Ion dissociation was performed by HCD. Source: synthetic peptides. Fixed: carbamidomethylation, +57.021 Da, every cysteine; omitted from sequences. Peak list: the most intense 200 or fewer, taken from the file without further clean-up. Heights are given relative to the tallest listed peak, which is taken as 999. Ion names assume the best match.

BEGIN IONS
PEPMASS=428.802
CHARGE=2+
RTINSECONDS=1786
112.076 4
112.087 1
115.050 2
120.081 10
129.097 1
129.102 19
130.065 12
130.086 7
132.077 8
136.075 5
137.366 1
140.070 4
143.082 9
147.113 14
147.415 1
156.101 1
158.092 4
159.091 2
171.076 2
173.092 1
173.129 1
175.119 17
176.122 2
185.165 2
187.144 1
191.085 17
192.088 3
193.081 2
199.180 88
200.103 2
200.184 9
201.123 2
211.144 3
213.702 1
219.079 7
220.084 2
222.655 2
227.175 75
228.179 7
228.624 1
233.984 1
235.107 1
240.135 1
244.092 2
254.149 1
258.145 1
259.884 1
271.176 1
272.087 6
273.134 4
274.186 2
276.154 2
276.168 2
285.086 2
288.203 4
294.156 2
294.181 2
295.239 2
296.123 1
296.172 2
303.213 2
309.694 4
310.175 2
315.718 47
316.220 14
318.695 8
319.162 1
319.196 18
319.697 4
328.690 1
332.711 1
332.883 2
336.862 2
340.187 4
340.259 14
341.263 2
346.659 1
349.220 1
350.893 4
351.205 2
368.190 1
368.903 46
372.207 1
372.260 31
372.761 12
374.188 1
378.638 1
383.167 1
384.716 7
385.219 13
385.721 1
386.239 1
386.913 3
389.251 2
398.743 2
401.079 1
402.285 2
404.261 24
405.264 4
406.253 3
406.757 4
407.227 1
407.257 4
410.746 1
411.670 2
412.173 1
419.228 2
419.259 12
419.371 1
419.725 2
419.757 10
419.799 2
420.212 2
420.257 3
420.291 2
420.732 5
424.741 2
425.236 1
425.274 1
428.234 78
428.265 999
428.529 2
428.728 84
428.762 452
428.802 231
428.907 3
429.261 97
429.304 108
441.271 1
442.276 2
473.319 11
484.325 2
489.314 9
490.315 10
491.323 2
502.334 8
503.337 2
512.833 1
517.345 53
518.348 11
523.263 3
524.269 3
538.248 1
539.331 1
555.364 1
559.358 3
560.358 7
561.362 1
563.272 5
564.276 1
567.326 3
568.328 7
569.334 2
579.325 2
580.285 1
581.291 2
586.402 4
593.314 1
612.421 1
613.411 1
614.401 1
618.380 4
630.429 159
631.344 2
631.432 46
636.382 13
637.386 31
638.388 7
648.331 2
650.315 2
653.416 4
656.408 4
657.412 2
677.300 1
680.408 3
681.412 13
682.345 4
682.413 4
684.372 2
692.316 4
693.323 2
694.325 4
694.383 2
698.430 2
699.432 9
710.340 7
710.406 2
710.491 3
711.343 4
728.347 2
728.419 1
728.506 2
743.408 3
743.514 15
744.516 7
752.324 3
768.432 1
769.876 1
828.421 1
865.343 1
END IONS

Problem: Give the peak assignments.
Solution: 112.087 imm(R-17), 129.102 y1-18, 130.086 y1-17, 147.113 y1, 199.180 a2, 200.184 a2 M+1, 227.175 b2, 228.179 b2 M+1, 303.213 y2, 315.718 y5^2, 316.220 y5^2 M+1, 340.259 b3, 341.263 b3 M+1, 372.260 y6^2, 372.761 y6^2 M+1, 404.261 y3, 405.264 y3 M+1, 419.799 prec-18^2, 420.291 prec-17^2, 428.802 prec^2, 429.304 prec^2 M+1, 484.325 int LITR, 517.345 y4, 518.348 y4 M+1, 612.421 y5-18, 630.429 y5, 631.432 y5 M+1, 710.491 b6, 743.514 y6, 744.516 y6 M+1

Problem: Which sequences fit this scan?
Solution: LLLITRK - 99%

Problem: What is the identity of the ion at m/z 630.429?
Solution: m/z 630.429: y5, the last 5 residues (LITRK), charge 1+.

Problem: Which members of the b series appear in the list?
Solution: b2, b3 and b6.

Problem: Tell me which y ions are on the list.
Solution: y1, y2, y3, y4, y5 and y6.